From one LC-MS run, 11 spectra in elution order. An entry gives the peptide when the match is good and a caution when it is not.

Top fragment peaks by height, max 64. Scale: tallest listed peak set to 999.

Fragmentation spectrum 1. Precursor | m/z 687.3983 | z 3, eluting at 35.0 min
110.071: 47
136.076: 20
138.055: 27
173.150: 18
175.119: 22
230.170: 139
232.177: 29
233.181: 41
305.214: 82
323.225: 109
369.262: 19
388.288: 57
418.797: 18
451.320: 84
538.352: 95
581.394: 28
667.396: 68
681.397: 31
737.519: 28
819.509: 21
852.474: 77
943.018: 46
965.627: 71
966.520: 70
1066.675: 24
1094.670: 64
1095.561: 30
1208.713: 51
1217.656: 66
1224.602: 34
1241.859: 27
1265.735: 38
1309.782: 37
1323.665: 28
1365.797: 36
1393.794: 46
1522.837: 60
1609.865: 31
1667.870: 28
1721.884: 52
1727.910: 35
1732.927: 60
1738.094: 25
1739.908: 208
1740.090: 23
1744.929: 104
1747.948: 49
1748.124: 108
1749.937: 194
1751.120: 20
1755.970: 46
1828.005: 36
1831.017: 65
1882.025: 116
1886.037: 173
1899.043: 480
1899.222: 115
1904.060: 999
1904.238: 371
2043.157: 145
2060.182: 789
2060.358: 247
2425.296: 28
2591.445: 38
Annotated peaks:
y1 +K(+304.21) 451.32
y2 +S 538.35
y3 +E 667.40
y5 +GQ 852.47
y6 +N 966.52
y7 +E 1095.56
y8 +E 1224.60
y9 +V 1323.67
b1 +(+304.21)-K(+304.21) 737.52
b1^2+ 369.26
b2^2+ +V 418.80
b3 +E 965.63
b4 +E 1094.67
b5 +N 1208.71
b6 +G 1265.74
b7 +Q 1393.79
b8 +E 1522.84
b9 +S 1609.87
a4 1066.68
a7 1365.80
p-18^3+ 681.40
p 2060.18
intact tag 305.21
Leading candidate: (+304.21)-K(+304.21)VEENGQESK(+304.21)
Probability: 90%

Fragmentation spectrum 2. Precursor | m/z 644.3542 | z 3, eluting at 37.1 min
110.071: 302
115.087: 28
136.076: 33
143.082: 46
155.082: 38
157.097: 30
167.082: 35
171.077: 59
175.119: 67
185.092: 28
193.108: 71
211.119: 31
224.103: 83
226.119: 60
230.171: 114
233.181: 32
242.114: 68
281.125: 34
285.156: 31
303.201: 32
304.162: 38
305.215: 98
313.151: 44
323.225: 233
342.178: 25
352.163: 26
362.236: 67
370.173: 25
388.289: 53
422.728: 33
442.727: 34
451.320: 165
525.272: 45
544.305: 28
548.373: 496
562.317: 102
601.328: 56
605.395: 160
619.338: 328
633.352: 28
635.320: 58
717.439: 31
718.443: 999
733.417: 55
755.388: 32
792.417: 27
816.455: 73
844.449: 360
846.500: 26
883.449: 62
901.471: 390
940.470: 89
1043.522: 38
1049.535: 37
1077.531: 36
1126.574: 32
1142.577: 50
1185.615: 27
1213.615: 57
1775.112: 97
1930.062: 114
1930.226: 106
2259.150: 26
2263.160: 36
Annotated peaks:
y1 +K(+304.21) 451.32
y2 +P 548.37
y3 +G 605.40
y3^2+ 303.20
y4 +P(+15.99) 718.44
y6 +GA 846.50
y9^2+ +GPS 544.31
b1 +(+304.21)-G 362.24
b3 +P(+15.99)S 562.32
b4 +G 619.34
b6 +PQ 844.45
b7 +G 901.47
b10 +PSG 1142.58
b11 +A 1213.62
b4-18 601.33
a6 816.46
a11 1185.62
internal P(+15.99)G-28 143.08
internal GP 155.08
internal PS-28 157.10
internal PS-18 167.08
internal P(+15.99)G 171.08
internal PS 185.09
internal SGP-18 224.10
internal PQ 226.12
internal SGP 242.11
internal PSGA 313.15
internal SGPQ 370.17
intact tag 305.22
Leading candidate: (+304.21)-GP(+15.99)SGPQGPSGAP(+15.99)GPK(+304.21)
Probability: 75%

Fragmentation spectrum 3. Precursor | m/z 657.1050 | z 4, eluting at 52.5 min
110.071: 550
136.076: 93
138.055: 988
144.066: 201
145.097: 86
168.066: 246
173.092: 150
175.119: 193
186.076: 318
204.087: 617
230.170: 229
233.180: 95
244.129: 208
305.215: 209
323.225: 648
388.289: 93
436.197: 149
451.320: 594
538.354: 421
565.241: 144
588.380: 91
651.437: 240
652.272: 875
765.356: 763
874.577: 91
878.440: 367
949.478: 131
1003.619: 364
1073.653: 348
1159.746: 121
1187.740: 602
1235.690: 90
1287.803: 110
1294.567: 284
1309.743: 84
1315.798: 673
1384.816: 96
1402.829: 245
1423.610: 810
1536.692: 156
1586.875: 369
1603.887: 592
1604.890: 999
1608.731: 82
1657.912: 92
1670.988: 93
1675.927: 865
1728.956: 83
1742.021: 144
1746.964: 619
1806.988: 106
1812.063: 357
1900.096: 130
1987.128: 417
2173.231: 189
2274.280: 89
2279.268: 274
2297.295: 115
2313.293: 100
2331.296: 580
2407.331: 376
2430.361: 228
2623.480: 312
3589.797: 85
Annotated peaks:
y1 +R 175.12
y3 +TC(+57.02) 436.20
y4 +E 565.24
y5 +S 652.27
y6 +L 765.36
y7 +L 878.44
y8 +A 949.48
b2 +(+304.21)-K(+304.21)H 874.58
b3 +E 1003.62
b5 +AL 1187.74
b6 +Q 1315.80
b7 +S 1402.83
b9 +SD 1604.89
b10 +A 1675.93
b11 +A 1746.96
b7-18 1384.82
b9-18 1586.88
b10-18 1657.91
b11-18 1728.96
a5 1159.75
a6 1287.80
immonium H 110.07
intact tag 305.22
Leading candidate: (+304.21)-K(+304.21)HEALQSSDAALLSETC(+57.02)R as its M+1 isotope
Probability: 99%

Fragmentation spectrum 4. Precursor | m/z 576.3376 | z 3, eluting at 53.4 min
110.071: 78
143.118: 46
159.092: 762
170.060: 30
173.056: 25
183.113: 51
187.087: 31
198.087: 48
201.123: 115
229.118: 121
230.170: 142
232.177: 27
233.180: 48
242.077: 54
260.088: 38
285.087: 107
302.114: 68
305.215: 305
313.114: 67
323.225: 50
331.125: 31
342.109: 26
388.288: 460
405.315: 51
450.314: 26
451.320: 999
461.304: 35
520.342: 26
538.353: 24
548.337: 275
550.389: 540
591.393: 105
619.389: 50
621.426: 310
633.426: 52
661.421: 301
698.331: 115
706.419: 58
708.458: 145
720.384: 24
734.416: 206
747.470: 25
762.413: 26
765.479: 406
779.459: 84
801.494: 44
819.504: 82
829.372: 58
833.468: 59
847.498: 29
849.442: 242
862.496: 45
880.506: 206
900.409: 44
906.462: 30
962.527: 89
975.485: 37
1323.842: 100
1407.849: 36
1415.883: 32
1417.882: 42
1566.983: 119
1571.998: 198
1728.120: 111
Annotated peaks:
y1 +K(+304.21) 451.32
y2 +V 550.39
y3 +A 621.43
y4 +S 708.46
y5 +G 765.48
y6 +D 880.51
b2 +ID 229.12
b3 +K(+304.21) 661.42
b4 +W 847.50
b5 +D 962.53
y5-18 747.47
y6-18 862.50
a2 201.12
a3 633.43
a4 819.50
internal DG 173.06
internal DGS-18 242.08
internal DGS 260.09
internal WD 302.11
internal DGSA 331.13
internal DK(+304.21)-28 520.34
internal DK(+304.21) 548.34
internal K(+304.21)W-28 591.39
internal K(+304.21)W 619.39
internal DK(+304.21)W 734.42
internal DK(+304.21)WD 849.44
immonium W 159.09
intact tag 305.22
Leading candidate: IDK(+304.21)WDGSAVK(+304.21)
Probability: 99%

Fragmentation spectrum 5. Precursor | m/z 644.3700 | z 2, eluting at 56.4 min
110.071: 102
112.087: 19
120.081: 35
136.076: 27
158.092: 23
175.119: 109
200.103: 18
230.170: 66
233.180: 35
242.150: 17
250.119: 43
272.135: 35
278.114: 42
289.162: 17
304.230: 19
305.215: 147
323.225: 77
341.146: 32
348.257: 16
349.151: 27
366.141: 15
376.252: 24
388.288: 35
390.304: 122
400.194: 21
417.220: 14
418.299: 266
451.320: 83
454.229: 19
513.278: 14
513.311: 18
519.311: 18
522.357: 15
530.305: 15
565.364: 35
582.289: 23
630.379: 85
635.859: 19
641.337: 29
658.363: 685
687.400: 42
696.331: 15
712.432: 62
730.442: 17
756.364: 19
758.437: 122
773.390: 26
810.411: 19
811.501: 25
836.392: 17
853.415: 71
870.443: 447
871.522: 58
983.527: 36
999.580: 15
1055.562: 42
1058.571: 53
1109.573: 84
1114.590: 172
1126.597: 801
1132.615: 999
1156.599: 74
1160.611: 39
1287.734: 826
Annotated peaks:
y1 +R 175.12
y2 +N 289.16
y3 +Q 417.22
y4 +L 530.31
y6 +GA 658.36
y7 +N(+0.98) 773.39
y8 +P 870.44
b1 +(+304.21)-L 418.30
b3 +PN(+0.98) 630.38
b4 +G 687.40
b5 +A 758.44
b6 +L 871.52
b7 +Q 999.58
y1-17 158.09
y2-17 272.14
y3-17 400.19
y4-17 513.28
y6-17 641.34
y7-17 756.36
y8-17 853.42
a1 390.30
a5 730.44
p-17^2+ 635.86
p 1287.73
internal GAL 242.15
internal PN(+0.98)GA 341.15
internal PN(+0.98)GAL 454.23
internal PN(+0.98)GALQ 582.29
immonium R-17 112.09
intact tag 305.22
Leading candidate: (+304.21)-LPN(+0.98)GALQNR
Probability: 99%

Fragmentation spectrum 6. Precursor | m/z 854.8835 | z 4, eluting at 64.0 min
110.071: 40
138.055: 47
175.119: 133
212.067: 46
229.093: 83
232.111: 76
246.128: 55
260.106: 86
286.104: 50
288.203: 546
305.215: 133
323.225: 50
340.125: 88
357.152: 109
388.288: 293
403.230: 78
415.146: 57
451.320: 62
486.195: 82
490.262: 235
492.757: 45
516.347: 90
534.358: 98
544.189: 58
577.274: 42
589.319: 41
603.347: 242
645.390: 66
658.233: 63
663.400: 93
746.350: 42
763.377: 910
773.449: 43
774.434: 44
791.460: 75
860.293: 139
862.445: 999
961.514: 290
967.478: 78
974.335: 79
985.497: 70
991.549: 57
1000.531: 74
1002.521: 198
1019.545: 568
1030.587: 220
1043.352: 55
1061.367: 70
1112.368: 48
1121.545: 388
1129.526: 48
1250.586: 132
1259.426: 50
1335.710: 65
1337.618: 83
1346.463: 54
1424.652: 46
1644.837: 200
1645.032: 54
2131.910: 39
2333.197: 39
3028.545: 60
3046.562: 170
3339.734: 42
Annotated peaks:
y1 +R 175.12
y2 +L 288.20
y3 +D 403.23
y4 +S 490.26
y5 +L 603.35
y6 +C(+57.02) 763.38
y7 +V 862.45
y8 +V 961.51
y9 +C(+57.02) 1121.55
y10 +E 1250.59
y11 +S 1337.62
y12 +S 1424.65
b2 +NN 229.09
b3 +Q 357.15
b4 +E 486.20
b6 +TK(+304.21) 1019.55
y6-17 746.35
b2-17 212.07
b3-17 340.13
b6-17 1002.52
a6 991.55
internal C(+57.02)V-28 232.11
internal C(+57.02)V 260.11
internal PSDD 415.15
internal TK(+304.21)-18 516.35
internal TK(+304.21) 534.36
internal PSDDE 544.19
internal ETK(+304.21)-18 645.39
internal PSDDEN 658.23
internal ETK(+304.21) 663.40
internal QETK(+304.21) 791.46
intact tag 305.22
Leading candidate: NNQETK(+304.21)PSDDENSDNSSEC(+57.02)VVC(+57.02)LSDLR
Probability: 99%

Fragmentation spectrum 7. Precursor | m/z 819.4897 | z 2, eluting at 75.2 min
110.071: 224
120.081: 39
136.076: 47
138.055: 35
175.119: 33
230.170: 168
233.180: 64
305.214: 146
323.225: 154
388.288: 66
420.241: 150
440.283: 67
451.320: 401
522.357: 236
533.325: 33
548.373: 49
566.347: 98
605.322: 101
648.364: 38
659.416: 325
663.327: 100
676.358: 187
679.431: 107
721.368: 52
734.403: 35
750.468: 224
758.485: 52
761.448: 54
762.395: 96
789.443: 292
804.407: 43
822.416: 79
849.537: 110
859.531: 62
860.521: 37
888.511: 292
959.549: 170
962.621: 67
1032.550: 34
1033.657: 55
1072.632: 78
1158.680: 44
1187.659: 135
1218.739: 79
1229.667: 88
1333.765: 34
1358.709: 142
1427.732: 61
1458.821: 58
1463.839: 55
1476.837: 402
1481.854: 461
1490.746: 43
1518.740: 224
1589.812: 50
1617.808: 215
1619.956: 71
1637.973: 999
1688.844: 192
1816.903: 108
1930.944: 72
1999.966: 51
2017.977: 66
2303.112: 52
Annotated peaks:
y1 +K(+304.21) 451.32
y2 +D 566.35
y3 +L 679.43
y4 +A 750.47
y5 +V 849.54
y6 +L 962.62
y7 +A 1033.66
y9 +GQ 1218.74
b1 +(+304.21)-N(+0.98) 420.24
b3 +GQ 605.32
b4 +A 676.36
b5 +L 789.44
b6 +V 888.51
b7 +A 959.55
b8 +L 1072.63
b9 +D 1187.66
a4 648.36
a5 761.45
a6 860.52
p 1637.97
intact tag 305.21
Leading candidate: (+304.21)-N(+0.98)GQALVALDK(+304.21)
Probability: 99%

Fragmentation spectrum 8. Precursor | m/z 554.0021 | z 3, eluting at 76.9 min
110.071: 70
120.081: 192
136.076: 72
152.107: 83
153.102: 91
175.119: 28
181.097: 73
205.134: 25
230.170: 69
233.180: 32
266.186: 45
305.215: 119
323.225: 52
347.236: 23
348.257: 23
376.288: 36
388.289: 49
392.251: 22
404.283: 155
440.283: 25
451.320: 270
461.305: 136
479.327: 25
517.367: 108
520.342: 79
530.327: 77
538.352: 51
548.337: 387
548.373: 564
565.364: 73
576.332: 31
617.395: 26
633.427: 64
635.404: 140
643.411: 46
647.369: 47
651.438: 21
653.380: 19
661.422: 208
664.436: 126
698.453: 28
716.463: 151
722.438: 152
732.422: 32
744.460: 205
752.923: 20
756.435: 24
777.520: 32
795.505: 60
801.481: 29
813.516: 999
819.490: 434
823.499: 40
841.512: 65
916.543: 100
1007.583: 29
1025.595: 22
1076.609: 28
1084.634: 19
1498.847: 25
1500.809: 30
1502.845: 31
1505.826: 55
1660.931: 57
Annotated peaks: none made
Leading candidate: no confident match

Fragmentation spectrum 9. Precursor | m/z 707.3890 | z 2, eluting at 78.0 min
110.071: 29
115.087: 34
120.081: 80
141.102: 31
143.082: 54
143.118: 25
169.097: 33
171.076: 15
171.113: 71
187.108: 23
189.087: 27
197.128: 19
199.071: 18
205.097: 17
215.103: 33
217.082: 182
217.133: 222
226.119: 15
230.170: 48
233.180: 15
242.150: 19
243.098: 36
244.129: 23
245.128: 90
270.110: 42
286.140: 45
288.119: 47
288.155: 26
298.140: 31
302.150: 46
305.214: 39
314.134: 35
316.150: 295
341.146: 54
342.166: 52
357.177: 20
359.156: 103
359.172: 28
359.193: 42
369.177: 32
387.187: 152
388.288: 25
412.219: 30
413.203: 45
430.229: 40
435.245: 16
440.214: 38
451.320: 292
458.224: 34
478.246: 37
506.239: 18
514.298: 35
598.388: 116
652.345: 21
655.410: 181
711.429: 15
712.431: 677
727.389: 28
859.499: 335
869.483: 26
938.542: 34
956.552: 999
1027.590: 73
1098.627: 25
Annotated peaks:
y1 +K(+304.21) 451.32
y2 +F 598.39
y3 +G 655.41
y4 +G 712.43
y5 +F 859.50
y6 +P 956.55
y7 +A 1027.59
y7^2+ 514.30
y8 +A 1098.63
b2 +TD 217.08
b3 +V 316.15
b4 +A 387.19
b5 +A 458.22
b2-18 199.07
b3-18 298.14
b4-18 369.18
b5-18 440.21
a2 189.09
a3 288.16
a4 359.19
a5 430.23
internal AA-28 115.09
internal AP-28 141.10
internal AA 143.08
internal VA-28 143.12
internal AP 169.10
internal VA 171.11
internal DV-28 187.11
internal FG 205.10
internal DV 215.10
internal PF-28 217.13
internal VAA 242.15
internal PF 245.13
internal DVA 286.14
internal PFG 302.15
internal DVAA 357.18
internal PFGG 359.17
internal PFGGF 506.24
immonium F 120.08
intact tag 305.21
Leading candidate: TDVAAPFGGFK(+304.21)
Probability: 99%

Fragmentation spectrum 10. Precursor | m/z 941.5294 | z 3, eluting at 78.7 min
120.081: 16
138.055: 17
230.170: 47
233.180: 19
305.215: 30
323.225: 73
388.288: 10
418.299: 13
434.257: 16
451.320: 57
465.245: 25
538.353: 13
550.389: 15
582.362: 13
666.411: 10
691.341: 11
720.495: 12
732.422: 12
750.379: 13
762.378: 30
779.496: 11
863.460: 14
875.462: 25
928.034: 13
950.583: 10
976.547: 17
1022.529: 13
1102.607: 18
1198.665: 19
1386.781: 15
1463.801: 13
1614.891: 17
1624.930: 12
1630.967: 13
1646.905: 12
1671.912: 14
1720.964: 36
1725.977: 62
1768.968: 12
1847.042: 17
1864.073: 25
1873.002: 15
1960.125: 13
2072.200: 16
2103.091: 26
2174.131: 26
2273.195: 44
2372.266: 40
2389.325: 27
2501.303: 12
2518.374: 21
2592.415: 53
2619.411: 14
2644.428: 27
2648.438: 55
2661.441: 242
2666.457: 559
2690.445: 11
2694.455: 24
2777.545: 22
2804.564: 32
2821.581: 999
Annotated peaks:
y1 +K(+304.21) 451.32
y2 +V 550.39
y4 +AV 720.50
y6 +TE 950.58
y8 +PE(+21.98) 1198.67
y9 +K(+304.21) 1630.97
y11 +SE 1847.04
y12 +I 1960.13
y16 2389.33
b1 +(+304.21)-E 434.26
b4 +GMQ 750.38
b5 +L 863.46
b6 +I 976.55
b9 +SEK(+304.21) 1624.93
b11 +PE(+21.98) 1873.00
b13 +TE 2103.09
b14 +A 2174.13
b15 +V 2273.20
b16 +V 2372.27
intact tag 305.22
Leading candidate: (+304.21)-EGMQLISEK(+304.21)PETEAVVK(+304.21) and a sodium ion in place of a proton (+21.982 Da), position not fixed by the fragments
Probability: 40%

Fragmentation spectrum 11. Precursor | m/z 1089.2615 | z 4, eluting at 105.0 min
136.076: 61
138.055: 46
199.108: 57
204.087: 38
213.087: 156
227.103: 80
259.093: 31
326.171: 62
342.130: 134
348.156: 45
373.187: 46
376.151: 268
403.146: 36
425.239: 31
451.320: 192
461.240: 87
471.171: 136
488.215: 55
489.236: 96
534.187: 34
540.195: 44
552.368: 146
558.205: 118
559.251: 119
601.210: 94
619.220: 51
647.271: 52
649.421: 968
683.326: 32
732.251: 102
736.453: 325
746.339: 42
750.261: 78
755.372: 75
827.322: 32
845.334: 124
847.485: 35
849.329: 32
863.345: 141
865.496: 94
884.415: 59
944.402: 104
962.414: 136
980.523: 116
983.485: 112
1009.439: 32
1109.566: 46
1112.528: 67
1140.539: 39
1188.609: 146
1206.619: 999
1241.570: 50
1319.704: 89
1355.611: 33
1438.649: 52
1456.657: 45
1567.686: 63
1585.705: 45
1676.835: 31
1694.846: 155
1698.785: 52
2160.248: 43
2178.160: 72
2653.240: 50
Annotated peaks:
y1 +K(+304.21) 451.32
y2 +T 552.37
y3 +P 649.42
y4 +S 736.45
y5 +E 865.50
y6 +D 980.52
y7 +E 1109.57
y8 +P 1206.62
y9 +L 1319.70
y12 +PDY 1694.85
b6 619.22
b7 +M 750.26
b8 +L 863.35
b9 +V 962.41
y5-18 847.49
y8-18 1188.61
y12-18 1676.84
b6-18 601.21
b7-18 732.25
b8-18 845.33
b9-18 944.40
internal PT 199.11
internal PD 213.09
internal PE 227.10
internal EE 259.09
internal PVE 326.17
internal PED 342.13
internal PFQ 373.19
internal PDY 376.15
internal ESGE 403.15
internal PVEV 425.24
internal PEDE 471.17
internal PFQD 488.22
internal LPDY 489.24
internal PEDES 558.21
internal PFQDA 559.25
internal PVEVEE 683.33
immonium Y 136.08
Leading candidate: SESGEEMLVPFQDAPVEVEENTELPDYLPEDESPTK(+304.21)
Probability: 90%

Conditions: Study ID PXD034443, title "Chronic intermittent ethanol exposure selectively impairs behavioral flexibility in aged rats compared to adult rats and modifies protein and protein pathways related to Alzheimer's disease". This sample is of Rattus norvegicus origin. Hippocampus homogenized in 8 M urea/HEPES by sonication, reduced with TCEP, alkylated with iodoacetamide, trypsin digested; TMTpro labelled, fractionated, phosphopeptides enriched for phospho runs; analysed on Q Exactive HF. enzyme=trypsin. Data acquired on Q Exactive HF.